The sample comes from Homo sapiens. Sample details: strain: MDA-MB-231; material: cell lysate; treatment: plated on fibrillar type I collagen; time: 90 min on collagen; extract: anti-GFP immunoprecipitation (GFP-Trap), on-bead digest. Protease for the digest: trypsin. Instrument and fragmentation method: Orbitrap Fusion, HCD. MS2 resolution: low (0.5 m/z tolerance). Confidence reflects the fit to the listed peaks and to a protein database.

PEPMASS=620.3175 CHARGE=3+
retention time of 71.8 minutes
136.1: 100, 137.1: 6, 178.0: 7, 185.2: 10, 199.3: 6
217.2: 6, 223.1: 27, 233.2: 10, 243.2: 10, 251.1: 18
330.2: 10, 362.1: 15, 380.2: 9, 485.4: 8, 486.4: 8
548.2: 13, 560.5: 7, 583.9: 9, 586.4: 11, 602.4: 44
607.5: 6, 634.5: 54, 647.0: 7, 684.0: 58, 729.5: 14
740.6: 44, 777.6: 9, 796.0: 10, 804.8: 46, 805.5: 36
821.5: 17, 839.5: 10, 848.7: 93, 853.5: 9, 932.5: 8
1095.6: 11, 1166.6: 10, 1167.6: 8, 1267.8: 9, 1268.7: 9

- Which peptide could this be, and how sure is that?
  YSELVTAYQMLQREK
Probability correct: 0.99

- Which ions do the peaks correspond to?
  {"136.1": "imm. Y", "223.1": "a2", "233.2": "b2-H2O", "251.1": "b2", "362.1": "b3-H2O", "380.2": "b3", "548.2": "y8^2", "583.9": "y9^2", "634.5": "y10^2", "684.0": "y11^2", "740.6": "y12^2", "796.0": "y13-H2O^2", "804.8": "y13^2", "839.5": "y14-H2O^2", "848.7": "y14^2", "932.5": "y7", "1095.6": "y8", "1166.6": "y9", "1167.6": "y9 M+1"}